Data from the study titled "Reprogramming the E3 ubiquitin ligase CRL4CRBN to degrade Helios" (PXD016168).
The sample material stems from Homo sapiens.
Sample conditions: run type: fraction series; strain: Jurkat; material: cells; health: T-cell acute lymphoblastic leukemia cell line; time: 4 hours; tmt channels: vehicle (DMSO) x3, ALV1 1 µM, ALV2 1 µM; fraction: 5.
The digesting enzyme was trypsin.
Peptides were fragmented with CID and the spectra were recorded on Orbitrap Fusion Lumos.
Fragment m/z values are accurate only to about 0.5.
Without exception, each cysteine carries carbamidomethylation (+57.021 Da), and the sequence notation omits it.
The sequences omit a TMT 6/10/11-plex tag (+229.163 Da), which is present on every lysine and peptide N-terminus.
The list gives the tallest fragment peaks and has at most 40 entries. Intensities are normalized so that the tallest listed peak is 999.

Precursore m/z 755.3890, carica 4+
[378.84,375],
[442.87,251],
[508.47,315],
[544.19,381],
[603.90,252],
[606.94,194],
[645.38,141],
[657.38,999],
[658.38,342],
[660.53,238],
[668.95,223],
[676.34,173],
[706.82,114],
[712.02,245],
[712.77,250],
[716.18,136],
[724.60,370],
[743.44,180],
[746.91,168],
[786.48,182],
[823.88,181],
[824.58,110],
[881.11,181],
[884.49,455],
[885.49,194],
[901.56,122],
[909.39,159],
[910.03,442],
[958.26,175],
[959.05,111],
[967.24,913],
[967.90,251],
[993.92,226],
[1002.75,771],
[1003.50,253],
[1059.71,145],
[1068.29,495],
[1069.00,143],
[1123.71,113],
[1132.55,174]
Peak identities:
378.84 → b5^2
508.47 → b7^2
544.19 → b3
603.90 → y9^2
606.94 → y15^3
657.38 → b4
658.38 → b4 M+1
660.53 → y10^2
668.95 → y17^3
724.60 → y11^2
786.48 → b13^2
823.88 → y13^2
881.11 → y14^2
884.49 → b6
885.49 → b6 M+1
909.39 → y15^2
967.24 → y16^2
1002.75 → y17^2
1068.29 → y18^2
Likeliest peptide: ENALVQMADGNQAQLAMSHLN(-17.03)GHK
Confidence in the match: tentative
Alternatives: ENALVQMADGNQAQ(-17.03)LAMSHLNGHK (speculative)
The peaks do not settle the modification site.
Precursor neutral mass: 3017.527 Da